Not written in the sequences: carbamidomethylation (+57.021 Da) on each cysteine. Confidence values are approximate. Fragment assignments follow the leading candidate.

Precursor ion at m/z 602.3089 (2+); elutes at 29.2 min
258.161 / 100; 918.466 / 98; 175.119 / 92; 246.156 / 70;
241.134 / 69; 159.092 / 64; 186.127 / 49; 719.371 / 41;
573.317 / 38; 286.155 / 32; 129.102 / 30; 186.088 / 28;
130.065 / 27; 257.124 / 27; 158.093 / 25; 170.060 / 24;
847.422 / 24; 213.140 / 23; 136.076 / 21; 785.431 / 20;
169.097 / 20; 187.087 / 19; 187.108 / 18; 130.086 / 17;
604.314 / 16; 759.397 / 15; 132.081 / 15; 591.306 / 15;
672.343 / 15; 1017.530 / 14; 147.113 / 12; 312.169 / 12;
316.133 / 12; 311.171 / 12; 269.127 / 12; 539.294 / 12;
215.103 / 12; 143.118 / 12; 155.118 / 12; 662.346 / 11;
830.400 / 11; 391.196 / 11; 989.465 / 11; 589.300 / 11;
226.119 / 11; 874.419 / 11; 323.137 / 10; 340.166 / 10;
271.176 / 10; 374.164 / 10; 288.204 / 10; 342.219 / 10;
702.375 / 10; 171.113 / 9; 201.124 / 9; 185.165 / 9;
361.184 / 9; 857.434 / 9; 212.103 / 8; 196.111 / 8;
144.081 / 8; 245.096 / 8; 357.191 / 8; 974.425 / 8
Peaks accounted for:
| m/z | ion |
|---|---|
| 158.09 | y1-NH3 |
| 159.09 | W immonium |
| 175.12 | y1 |
| 257.12 | internal AQG |
| 258.16 | a2 |
| 286.16 | b2 |
| 357.19 | b3 |
| 374.16 | y3-NH3 |
| 391.20 | y3 |
| 591.31 | y5 |
| 662.35 | y6 |
| 719.37 | y7 |
| 830.40 | y8-NH3 |
| 847.42 | y8 |
| 918.47 | y9 |
| 1017.53 | y10 |
Call: WVAQGATVSER
Confidence: secure
Modifications: none
Monoisotopic mass: 1202.6044 Da
Error: -0.9 ppm
Taxon: Proteus mirabilis
Cleavage: one end was not made by the enzyme
Stretches of unproven order: T7-V8, S9-E10

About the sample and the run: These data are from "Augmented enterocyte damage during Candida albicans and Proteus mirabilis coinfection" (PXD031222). Organisms in this study: Candida albicans and Proteus mirabilis HI4320. The sample: strain: HI4320; medium: KBM cell culture medium; treatment: none (unconditioned medium); time: 5 h. Proteolysis was carried out with trypsin. Acquisition instrument: Q Exactive HF.